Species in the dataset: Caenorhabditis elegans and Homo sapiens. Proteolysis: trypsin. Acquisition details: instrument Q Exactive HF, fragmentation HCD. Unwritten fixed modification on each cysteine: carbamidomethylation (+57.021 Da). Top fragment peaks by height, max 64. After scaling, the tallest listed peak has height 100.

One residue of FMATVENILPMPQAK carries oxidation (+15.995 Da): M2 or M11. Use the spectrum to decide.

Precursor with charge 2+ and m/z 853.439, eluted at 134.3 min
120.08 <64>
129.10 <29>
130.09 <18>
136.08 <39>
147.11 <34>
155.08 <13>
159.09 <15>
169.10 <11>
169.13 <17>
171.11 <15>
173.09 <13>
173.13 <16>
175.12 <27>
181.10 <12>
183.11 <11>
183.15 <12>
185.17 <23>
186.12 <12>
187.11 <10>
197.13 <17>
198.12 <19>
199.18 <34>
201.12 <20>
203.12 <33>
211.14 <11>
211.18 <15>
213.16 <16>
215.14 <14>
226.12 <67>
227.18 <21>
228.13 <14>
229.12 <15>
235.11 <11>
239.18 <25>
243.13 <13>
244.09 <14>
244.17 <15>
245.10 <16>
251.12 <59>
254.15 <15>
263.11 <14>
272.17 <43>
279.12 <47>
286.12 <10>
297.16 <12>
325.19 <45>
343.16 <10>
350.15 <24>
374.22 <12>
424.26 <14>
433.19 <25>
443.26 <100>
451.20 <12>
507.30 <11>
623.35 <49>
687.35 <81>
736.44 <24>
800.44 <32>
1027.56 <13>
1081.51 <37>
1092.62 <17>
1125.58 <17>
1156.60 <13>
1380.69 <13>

b2 at 279.12, y6 at 687.35 and y7 at 800.44 will fit M11 but will not fit M2. The modification is placed on M11, which gives FMATVENILPM(+15.99)PQAK.

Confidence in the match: 99%
Annotation:
120.08 immonium F
129.10 y1-H2O
130.09 y1-NH3
147.11 y1
201.12 y2-NH3
251.12 a2
279.12 b2
297.16 PQA internal
343.16 VEN internal
350.15 b3
433.19 b4-H2O
443.26 y4
451.20 b4
623.35 y6-CH4SO
687.35 y6
736.44 y7-CH4SO
800.44 y7
1027.56 y9
1156.60 y10